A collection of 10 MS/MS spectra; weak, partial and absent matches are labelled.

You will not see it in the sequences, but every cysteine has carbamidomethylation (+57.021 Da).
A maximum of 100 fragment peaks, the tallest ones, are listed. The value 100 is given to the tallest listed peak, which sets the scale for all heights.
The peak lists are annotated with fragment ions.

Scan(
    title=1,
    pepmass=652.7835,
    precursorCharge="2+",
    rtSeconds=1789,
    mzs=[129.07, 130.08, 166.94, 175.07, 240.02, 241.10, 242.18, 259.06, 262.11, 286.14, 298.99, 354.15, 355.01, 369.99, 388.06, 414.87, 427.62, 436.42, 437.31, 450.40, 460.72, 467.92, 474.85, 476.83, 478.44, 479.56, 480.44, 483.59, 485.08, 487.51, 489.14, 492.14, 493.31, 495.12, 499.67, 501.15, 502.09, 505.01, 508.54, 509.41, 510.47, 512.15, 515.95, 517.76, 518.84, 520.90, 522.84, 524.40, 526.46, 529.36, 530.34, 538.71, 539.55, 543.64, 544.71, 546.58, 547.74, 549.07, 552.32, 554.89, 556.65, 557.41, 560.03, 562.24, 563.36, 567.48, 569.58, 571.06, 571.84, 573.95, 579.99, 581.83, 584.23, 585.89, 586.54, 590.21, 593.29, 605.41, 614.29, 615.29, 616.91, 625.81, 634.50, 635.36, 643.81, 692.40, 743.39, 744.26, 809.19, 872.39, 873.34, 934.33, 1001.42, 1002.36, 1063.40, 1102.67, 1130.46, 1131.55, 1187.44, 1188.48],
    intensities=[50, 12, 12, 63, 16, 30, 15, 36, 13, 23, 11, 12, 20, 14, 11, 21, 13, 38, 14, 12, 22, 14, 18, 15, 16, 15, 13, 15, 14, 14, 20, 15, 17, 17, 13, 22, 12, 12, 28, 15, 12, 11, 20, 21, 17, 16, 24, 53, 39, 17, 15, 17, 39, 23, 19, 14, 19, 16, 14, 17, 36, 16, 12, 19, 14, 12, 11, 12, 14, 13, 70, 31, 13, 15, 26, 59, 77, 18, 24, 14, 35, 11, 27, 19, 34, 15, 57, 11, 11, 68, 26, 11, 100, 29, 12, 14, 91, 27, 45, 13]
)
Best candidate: unknown

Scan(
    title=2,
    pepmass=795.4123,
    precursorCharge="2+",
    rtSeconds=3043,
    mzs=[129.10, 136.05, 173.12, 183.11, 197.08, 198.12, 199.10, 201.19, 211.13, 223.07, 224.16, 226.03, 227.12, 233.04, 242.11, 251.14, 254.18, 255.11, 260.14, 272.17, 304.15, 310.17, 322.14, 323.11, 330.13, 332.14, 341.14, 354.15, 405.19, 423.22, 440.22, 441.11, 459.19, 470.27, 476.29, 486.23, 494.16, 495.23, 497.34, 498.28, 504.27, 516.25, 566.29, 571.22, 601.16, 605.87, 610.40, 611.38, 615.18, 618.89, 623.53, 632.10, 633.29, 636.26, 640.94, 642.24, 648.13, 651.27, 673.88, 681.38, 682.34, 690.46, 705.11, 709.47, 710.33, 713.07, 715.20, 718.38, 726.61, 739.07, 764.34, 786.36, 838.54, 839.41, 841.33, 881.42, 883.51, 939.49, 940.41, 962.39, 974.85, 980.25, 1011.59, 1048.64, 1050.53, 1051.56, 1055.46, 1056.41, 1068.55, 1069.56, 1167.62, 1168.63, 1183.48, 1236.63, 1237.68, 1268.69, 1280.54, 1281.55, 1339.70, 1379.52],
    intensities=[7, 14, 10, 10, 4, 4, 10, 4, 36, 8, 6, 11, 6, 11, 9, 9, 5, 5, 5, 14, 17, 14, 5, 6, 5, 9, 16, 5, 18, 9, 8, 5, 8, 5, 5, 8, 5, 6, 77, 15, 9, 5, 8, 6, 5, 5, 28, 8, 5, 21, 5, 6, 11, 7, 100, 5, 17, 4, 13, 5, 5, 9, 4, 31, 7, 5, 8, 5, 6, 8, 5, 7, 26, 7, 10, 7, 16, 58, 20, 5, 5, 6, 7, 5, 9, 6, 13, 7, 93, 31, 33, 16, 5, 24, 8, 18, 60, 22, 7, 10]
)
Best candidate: no confident match

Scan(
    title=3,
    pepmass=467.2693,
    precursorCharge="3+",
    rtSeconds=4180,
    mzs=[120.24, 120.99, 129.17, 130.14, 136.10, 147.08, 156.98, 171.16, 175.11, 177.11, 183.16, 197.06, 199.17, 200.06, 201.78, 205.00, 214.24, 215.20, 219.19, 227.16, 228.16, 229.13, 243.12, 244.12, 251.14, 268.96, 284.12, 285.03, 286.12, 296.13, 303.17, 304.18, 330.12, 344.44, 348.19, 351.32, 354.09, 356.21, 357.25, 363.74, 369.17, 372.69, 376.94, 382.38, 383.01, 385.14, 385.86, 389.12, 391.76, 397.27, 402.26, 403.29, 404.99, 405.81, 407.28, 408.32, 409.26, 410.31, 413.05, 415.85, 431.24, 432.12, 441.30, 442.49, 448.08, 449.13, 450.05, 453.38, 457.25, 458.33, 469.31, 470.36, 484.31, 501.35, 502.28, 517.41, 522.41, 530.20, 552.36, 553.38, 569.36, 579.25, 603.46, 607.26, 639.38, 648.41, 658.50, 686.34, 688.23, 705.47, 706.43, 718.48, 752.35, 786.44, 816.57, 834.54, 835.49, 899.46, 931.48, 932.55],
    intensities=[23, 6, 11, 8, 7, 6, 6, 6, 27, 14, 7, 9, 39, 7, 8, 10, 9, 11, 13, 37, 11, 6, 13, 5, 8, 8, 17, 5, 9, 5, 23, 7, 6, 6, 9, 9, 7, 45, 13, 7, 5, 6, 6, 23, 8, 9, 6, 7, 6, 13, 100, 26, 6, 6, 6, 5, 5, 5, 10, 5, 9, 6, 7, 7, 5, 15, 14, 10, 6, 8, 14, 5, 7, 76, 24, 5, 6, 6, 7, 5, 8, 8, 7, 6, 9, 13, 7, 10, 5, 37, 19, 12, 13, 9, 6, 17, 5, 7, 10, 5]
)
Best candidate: no reliable match

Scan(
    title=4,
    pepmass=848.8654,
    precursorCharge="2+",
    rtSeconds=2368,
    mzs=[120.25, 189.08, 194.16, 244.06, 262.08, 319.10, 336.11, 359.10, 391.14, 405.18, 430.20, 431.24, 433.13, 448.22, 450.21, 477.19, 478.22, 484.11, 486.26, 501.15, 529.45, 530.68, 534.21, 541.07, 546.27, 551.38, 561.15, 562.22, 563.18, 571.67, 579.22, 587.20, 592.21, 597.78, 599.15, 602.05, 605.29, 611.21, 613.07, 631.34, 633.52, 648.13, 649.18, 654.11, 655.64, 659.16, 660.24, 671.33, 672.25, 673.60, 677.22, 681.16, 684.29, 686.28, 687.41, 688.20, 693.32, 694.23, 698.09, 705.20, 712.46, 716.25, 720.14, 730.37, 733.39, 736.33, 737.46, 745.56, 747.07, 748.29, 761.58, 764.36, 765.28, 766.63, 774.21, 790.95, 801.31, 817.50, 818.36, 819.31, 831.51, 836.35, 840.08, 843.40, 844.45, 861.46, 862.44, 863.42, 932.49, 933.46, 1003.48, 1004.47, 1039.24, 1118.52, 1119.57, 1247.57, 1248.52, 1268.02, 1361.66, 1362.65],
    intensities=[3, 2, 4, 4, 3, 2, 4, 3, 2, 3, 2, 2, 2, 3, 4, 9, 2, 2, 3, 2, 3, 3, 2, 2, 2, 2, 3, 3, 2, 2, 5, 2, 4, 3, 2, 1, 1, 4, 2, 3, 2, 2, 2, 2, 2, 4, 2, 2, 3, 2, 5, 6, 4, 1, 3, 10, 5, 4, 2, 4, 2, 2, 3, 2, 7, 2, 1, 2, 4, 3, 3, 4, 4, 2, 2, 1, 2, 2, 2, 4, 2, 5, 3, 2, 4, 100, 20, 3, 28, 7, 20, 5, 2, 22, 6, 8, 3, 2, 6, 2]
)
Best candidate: unassigned

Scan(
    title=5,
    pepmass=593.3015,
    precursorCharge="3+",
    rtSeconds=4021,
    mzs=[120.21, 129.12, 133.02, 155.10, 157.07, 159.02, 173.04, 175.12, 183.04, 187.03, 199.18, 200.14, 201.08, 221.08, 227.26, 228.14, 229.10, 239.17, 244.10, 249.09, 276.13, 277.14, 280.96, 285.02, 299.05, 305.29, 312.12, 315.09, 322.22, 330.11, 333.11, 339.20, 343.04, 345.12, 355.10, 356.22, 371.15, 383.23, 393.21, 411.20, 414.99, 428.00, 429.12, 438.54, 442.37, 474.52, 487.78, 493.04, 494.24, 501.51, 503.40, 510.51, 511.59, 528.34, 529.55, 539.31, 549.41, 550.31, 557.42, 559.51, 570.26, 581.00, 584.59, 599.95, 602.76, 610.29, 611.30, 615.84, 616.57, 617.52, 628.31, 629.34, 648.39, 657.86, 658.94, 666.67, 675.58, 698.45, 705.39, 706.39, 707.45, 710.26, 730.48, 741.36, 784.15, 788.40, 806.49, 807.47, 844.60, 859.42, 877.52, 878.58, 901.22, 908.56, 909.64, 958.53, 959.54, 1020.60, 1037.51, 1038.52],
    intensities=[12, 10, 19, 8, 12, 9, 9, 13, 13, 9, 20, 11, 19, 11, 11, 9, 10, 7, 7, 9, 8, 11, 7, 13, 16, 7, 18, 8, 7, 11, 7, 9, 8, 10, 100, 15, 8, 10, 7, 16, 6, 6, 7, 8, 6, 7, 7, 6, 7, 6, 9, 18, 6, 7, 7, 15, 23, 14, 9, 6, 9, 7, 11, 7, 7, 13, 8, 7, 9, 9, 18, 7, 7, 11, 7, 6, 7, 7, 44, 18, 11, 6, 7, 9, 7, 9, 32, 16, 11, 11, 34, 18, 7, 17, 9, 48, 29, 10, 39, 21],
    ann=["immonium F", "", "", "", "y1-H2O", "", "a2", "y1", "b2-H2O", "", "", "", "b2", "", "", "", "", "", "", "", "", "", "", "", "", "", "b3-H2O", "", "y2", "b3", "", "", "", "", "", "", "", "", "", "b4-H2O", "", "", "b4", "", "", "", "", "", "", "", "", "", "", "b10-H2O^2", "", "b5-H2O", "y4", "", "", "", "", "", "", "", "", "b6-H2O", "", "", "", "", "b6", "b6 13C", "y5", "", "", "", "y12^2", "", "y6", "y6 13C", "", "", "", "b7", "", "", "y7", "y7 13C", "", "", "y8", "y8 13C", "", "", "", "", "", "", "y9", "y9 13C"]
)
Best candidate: Q[+0.9840]AEVQAICATGVNLFR 95%
Formula: C76H124N22O25S
Calculated monoisotopic mass: 1776.8829 Da
Cleavages seen: 12 of 15
Order taken from the database: Q1-A2, Q5-A6, N13-L14

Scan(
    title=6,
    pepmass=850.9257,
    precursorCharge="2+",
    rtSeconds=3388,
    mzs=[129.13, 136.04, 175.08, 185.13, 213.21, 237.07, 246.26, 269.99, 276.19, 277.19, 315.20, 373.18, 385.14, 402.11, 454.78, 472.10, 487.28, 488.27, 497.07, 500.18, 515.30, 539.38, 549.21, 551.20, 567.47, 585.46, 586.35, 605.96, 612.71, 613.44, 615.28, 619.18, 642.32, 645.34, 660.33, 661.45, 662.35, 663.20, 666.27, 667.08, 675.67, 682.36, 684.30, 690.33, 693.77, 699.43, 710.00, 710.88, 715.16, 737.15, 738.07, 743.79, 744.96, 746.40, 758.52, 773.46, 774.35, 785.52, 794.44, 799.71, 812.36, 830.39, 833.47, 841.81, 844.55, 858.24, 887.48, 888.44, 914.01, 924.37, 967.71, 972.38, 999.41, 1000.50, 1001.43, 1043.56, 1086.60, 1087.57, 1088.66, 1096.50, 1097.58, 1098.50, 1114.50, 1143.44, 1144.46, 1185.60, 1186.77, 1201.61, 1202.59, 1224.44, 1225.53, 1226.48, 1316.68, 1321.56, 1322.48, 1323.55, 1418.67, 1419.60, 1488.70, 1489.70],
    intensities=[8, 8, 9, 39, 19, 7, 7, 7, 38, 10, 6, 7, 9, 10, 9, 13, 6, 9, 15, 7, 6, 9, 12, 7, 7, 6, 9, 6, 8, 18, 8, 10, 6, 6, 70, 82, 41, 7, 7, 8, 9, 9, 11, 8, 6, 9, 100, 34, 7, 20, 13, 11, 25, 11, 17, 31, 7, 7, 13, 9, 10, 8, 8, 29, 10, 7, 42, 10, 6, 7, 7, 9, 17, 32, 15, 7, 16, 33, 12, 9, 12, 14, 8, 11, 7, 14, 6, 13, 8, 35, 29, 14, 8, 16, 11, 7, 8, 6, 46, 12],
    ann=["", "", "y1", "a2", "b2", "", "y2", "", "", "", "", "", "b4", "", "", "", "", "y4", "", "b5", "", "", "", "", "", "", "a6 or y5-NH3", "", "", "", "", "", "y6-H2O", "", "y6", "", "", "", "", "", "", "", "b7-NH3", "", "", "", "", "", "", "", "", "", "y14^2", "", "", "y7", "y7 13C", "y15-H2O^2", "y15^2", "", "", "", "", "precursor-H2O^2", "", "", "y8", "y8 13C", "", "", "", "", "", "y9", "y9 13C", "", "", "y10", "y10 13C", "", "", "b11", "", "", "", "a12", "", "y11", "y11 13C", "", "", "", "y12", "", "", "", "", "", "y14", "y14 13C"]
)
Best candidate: LVGN[+0.9840]DNSLNIGDEIAR 98%
Formula: C70H117N21O28
Calculated monoisotopic mass: 1699.8377 Da
Cleavages seen: 13 of 15
Order taken from the database: G3-N4, E13-I14

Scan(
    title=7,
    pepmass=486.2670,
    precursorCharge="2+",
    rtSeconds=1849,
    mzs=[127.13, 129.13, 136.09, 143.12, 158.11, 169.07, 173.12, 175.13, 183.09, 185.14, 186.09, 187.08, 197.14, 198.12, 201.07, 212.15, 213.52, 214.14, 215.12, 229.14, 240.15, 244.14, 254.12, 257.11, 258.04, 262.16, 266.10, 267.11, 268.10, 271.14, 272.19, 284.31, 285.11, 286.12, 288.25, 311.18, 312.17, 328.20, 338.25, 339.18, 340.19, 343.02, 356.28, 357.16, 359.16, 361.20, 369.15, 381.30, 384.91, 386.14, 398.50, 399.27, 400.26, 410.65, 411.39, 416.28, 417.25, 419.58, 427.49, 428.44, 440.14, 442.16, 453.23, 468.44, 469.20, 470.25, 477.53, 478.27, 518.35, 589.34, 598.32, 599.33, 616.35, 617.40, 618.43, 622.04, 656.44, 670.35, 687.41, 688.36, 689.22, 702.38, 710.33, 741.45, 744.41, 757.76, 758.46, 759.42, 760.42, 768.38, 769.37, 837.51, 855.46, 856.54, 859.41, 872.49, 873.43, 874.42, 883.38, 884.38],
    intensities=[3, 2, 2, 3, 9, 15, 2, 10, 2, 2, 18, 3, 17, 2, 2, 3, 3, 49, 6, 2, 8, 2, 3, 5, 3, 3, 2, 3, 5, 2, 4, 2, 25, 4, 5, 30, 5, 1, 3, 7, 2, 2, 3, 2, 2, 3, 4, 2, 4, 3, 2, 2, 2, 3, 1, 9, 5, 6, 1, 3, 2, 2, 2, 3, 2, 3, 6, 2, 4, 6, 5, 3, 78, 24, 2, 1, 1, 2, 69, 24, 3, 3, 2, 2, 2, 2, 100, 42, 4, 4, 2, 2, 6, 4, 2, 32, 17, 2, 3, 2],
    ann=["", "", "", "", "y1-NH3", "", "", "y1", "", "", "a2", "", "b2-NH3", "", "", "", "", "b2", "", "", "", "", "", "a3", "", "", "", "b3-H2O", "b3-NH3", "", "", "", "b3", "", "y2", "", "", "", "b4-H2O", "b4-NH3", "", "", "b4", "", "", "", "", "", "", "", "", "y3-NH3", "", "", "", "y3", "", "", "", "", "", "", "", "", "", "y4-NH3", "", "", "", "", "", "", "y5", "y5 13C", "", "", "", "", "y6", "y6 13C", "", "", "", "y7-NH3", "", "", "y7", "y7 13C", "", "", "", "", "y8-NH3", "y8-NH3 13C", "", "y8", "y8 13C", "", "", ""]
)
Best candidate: VNAAQ[+0.9840]AQLR 85%; VNAAQAQ[+0.9840]LR 10%
Too few site-determining ions to place the modification firmly.
Formula: C40H70N14O14
Calculated monoisotopic mass: 970.5196 Da
Cleavages seen: 7 of 8
Order taken from the database: Q5-A6

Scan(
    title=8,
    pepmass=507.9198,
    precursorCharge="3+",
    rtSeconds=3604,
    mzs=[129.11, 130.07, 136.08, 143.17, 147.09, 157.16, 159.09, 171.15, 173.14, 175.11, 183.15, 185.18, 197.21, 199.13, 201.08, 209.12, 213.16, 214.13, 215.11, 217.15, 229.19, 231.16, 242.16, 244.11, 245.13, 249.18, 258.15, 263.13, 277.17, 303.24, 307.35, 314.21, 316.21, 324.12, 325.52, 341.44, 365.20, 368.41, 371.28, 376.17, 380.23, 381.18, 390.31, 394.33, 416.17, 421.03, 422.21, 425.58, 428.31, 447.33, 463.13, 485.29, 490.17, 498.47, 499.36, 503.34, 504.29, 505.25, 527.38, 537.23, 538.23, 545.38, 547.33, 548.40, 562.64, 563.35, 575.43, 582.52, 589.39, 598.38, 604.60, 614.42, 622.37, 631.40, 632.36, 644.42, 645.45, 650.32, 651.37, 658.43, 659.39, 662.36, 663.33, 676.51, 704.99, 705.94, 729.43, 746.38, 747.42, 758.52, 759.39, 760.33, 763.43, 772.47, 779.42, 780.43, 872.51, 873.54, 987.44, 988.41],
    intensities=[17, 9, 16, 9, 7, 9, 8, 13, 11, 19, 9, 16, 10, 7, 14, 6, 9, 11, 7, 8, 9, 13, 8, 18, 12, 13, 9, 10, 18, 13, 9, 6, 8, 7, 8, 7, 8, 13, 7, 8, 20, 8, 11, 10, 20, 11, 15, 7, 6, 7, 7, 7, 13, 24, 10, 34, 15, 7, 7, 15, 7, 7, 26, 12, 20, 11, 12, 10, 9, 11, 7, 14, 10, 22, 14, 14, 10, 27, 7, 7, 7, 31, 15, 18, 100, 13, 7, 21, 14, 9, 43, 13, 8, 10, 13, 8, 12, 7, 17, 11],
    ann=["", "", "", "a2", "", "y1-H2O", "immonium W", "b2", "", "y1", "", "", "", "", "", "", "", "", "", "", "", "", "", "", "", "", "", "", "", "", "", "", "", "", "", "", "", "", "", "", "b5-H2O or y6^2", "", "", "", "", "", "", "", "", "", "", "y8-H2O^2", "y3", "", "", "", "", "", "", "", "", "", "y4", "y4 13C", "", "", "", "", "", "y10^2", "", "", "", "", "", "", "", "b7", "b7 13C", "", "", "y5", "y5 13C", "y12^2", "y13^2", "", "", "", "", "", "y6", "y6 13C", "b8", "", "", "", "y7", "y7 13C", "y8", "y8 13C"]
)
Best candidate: IGGVAHDLPN[+0.9840]GWER 95%
Formula: C67H100N20O21
Calculated monoisotopic mass: 1520.7372 Da
Cleavages seen: 10 of 13
Order taken from the database: G3-V4, A5-H6, W12-E13

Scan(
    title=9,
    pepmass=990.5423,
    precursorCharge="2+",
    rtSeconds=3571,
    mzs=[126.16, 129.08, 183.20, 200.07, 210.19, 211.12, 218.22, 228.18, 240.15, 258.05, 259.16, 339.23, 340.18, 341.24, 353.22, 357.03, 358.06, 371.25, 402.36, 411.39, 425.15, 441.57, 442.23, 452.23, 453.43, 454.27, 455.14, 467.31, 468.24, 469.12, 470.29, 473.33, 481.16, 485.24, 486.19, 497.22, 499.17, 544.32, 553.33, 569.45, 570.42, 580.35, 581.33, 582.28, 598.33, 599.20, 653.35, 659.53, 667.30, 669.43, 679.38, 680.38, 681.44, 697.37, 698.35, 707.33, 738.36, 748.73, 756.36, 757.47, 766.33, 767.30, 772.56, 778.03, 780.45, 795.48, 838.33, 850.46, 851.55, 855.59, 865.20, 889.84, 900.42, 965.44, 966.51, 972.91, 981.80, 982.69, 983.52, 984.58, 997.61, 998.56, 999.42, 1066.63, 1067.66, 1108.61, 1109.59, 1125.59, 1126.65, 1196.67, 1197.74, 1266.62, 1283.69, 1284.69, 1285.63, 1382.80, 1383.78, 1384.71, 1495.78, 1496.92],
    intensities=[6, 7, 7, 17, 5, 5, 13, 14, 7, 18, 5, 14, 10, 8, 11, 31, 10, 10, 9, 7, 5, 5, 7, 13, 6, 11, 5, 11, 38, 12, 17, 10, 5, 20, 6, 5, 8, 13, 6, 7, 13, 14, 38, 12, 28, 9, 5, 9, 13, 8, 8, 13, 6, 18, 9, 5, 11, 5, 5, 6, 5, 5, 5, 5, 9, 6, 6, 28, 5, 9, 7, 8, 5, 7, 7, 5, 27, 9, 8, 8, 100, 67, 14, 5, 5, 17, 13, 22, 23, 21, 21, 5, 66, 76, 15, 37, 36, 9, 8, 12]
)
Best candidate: no peptide assigned

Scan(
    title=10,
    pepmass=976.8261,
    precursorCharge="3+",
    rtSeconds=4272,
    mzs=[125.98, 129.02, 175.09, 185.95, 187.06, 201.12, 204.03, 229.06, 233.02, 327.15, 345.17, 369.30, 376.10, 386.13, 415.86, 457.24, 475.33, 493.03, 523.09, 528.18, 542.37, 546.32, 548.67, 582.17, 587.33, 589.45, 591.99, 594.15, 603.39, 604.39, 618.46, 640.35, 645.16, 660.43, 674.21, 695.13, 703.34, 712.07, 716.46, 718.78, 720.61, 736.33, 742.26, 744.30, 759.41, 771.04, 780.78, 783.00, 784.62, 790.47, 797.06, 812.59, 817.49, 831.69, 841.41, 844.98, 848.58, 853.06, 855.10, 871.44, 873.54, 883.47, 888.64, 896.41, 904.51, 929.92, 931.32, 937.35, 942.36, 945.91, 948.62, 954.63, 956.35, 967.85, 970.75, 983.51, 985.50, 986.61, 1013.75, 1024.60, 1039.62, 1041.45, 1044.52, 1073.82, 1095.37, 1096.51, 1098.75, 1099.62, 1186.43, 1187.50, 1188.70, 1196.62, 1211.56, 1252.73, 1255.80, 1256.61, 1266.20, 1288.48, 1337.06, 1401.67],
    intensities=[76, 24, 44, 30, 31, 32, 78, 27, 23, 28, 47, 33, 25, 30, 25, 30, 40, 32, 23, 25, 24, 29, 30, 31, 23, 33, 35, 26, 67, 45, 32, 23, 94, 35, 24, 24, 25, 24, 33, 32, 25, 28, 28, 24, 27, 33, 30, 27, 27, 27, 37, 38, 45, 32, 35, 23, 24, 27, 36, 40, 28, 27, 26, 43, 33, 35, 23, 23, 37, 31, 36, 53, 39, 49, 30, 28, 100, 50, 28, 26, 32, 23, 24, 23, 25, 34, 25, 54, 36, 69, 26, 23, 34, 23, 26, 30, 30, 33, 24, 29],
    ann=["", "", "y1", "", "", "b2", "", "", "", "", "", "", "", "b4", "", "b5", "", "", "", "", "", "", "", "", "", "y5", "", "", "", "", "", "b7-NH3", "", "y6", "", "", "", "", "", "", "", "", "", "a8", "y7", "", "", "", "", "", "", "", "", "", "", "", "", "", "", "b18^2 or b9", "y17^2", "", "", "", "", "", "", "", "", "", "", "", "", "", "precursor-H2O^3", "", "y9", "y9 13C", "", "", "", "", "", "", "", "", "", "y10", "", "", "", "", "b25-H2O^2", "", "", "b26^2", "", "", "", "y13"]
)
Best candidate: AENAAEADVLVVSSAVNTSNPEVATALER via the M+1 peak 99%
Formula: C122H203N35O48
Calculated monoisotopic mass: 2926.4520 Da
Cleavages seen: 12 of 28
Order taken from the database: A1-E2, N3-A4, E6-V12, S13-V16, N17-S19, P21-E22, T25-A26, L27-E28

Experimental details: Peptides were generated by digestion with trypsin. Instrument: Orbitrap Fusion; fragmentation: HCD. Fragment tolerance: 0.5 m/z.